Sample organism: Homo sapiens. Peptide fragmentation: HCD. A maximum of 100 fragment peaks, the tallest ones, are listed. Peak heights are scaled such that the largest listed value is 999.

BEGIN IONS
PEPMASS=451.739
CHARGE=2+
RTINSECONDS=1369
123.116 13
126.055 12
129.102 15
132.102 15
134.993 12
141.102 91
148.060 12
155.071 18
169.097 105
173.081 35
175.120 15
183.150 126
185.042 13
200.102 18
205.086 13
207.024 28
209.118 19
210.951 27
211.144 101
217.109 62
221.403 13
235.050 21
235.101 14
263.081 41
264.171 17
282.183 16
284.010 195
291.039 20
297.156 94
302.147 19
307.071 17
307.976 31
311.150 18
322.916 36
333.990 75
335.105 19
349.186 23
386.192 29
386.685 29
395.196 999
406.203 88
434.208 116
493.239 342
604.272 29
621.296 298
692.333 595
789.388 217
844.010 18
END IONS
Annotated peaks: 175.12 y1 +R, 349.19 y3 +SS, 406.20 y4 +G, 493.24 y5 +S, 621.30 y6 +Q, 311.15 y6²⁺, 692.33 y7 +A, 789.39 y8 +P, 395.20 y8²⁺, 211.14 b2 +LP, 282.18 b3 +A, 604.27 y6-NH3, 302.15 y6-H2O²⁺, 386.19 y8-H2O²⁺, 386.69 y8-NH3²⁺, 264.17 b3-H2O, 183.15 a2, 141.10 internal PA-CO, 169.10 internal PA, 200.10 internal AQ, 297.16 internal PAQ
Top hit: LPAQSGSSR
Match probability: 99%
Mods: none; Elemental formula: C36H63N13O14; Explained intensity: 78%; From protein: Mitochondrial tRNA methylthiotransferase CDK5RAP1 (CDK5RAP1, Q96SZ6); Species: Homo sapiens; Neutral mass: 901.463 Da; Order taken from the database: none